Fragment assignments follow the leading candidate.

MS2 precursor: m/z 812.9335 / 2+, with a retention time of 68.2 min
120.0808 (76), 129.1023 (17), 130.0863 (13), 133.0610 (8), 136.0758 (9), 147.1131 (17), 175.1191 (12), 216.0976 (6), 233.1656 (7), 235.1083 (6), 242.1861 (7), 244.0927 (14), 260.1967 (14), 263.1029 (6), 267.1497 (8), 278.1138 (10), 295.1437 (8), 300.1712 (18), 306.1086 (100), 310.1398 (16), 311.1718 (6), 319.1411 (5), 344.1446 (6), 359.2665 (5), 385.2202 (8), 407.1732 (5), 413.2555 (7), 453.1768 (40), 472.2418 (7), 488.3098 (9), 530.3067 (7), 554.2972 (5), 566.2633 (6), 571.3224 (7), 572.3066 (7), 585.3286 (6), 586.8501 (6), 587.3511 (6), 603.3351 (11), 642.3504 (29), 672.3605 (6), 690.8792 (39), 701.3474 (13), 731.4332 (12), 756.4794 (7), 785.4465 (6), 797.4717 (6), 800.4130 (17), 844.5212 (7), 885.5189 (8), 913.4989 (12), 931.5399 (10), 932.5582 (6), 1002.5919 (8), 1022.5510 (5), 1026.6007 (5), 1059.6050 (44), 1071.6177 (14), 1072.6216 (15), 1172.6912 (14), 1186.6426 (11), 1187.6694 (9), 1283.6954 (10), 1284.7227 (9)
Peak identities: b2 at 306.11; imm F at 120.08; y10 at 1059.61; b3 at 453.18; y1-H2O at 129.10; y1 at 147.11; y11 at 1172.69; y2 at 260.20; y1-NH3 at 130.09; y6 at 731.43; y5 at 603.34; y8 at 931.54; a2 at 278.11; y4 at 488.31; FF-CO internal at 267.15; y9 at 1002.59; FF internal at 295.14; y7 at 844.52; y2-H2O at 242.19; KDEV internal at 472.24; y10^2+ at 530.31; b4 at 566.26; y11^2+ isotope at 587.35; GAS internal at 216.10; y11^2+ at 586.85; y5-H2O at 585.33; DEV internal at 344.14; y3 at 359.27
Ranked matches:
* [Carbamyl]-DFFLGASLKDEVLK (99%)
Modifications: carbamylation on the N-terminus | Chemical formula: C75H117N17O23 | Error: +1.0 ppm | Matched intensity: 56% | Bond coverage: 12 of 13 | Protein match: Small ribosomal subunit protein uS5 (RPS2, P15880) | Location: 95-108 | Taxon: Homo sapiens | Order not shown by the fragments: D1-F2

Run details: The sample derives from Homo sapiens. Note that fragmentation was by HCD.